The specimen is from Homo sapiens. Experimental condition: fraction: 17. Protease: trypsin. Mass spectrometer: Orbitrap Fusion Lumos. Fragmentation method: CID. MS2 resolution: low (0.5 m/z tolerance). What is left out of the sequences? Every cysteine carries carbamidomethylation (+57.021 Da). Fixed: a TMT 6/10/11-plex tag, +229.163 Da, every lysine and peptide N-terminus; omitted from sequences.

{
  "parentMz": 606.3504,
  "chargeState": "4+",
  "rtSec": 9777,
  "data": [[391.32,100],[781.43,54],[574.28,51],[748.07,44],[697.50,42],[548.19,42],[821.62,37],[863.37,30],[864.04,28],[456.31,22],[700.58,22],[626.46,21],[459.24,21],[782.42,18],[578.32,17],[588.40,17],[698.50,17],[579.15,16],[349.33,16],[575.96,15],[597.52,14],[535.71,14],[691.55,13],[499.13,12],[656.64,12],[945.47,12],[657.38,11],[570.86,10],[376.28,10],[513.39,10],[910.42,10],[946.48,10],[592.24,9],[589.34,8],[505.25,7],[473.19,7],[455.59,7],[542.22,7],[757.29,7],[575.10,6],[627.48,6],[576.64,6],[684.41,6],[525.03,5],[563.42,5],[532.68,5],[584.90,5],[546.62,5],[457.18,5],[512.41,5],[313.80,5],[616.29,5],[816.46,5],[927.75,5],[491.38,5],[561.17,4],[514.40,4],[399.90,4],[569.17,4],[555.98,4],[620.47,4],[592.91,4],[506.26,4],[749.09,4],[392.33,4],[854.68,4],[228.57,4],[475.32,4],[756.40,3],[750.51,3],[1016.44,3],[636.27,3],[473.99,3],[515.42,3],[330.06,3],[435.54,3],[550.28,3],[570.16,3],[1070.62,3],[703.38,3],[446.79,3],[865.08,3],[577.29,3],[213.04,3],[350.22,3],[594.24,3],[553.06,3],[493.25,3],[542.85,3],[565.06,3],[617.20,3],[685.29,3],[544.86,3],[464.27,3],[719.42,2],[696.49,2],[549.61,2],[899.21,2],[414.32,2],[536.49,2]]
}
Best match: ALVLAPEFLESLEPDLPALR
Certainty: confident
Elemental formula: C110[13C]4H185N24[15N]O32
Calculated monoisotopic mass: 2421.3722 Da
Precursor mass error: +0.1 ppm
Share of listed intensity explained: 47%
Residues whose order the peaks leave open: A1-L2, P6-F8, L9-E10, D15-L16, P17-R20
Peak labels: y7++ (391.32); y7+ (781.43); b12-H2O++ (748.07); b5+ (697.50); b13++ (821.62); y15++ (863.37); y4+ (456.31); b11++ (700.58); b4+ (626.46); y7+ isotope (782.42); b5+ isotope (698.50); b5++ (349.33); b11-H2O++ (691.55); b10++ (657.38); b3+ (513.39); y8+ (910.42); b4+ isotope (627.48); y6+ (684.41); y4+ isotope (457.18); b3+ isotope (514.40); b8+ (1070.62); y6+ isotope (685.29); b2+ (414.32)